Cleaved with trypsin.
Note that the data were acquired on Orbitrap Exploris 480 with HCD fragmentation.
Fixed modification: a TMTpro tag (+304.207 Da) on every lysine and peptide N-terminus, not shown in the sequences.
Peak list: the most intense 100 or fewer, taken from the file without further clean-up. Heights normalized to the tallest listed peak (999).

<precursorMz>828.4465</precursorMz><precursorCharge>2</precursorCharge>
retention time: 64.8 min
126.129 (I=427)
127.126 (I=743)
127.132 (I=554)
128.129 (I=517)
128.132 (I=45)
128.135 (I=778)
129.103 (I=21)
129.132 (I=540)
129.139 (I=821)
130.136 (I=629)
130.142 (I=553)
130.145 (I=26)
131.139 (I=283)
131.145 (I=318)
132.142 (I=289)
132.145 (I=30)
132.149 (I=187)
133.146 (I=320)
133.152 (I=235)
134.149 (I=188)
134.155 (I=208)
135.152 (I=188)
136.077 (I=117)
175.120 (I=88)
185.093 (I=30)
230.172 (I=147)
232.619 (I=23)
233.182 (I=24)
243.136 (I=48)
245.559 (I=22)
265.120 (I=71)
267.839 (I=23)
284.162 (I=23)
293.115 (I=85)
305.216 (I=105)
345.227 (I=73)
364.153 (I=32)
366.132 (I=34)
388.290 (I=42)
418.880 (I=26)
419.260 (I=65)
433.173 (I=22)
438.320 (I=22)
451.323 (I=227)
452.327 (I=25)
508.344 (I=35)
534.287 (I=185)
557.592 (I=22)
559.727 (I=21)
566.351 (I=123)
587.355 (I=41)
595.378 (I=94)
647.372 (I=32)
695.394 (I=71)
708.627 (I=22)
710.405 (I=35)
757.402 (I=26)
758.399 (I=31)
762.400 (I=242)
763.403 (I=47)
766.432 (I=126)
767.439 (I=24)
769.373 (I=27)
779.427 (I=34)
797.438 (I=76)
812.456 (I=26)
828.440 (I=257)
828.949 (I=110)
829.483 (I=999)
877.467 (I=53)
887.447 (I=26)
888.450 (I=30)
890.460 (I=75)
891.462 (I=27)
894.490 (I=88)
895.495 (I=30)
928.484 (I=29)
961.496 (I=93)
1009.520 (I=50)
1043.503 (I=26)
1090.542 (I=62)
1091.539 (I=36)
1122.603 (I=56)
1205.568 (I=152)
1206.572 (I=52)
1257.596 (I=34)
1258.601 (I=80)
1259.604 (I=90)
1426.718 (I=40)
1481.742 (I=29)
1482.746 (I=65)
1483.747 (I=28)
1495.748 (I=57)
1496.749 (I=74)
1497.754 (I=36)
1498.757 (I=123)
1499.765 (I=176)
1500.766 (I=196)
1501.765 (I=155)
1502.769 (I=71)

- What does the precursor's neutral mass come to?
  Neutral mass: 1654.878 Da; formula: (m/z − 1.00728) × 2.

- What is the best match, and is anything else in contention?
  NDLDQAEDK
Certainty: 99%

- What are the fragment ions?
    451.323 y1
  566.351 y2
  695.394 y3
  766.432 y4
  894.490 y5
  1009.520 y6
  1122.603 y7
  419.260 b1
  534.287 b2
  647.372 b3
  762.400 b4
  890.460 b5
  961.496 b6
  1090.542 b7
  1205.568 b8
  877.467 y5-NH3
  828.440 precursor(2+)
  305.216 cleaved tag
  126.129 reporter
  127.126 reporter
  127.132 reporter
  128.129 reporter
  128.132 reporter
  128.135 reporter
  129.132 reporter
  129.139 reporter
  130.136 reporter
  130.142 reporter
  130.145 reporter
  131.139 reporter
  131.145 reporter
  132.142 reporter
  132.145 reporter
  132.149 reporter
  133.146 reporter
  133.152 reporter
  134.149 reporter
  134.155 reporter
  135.152 reporter
  452.327 y1 isotope
  763.403 b4 isotope
  767.439 y4 isotope
  828.949 precursor(2+) isotope
  891.462 b5 isotope
  895.495 y5 isotope
  1091.539 b7 isotope
  1206.572 b8 isotope

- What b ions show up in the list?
  b1, b2, b3, b4, b5, b6, b7 and b8.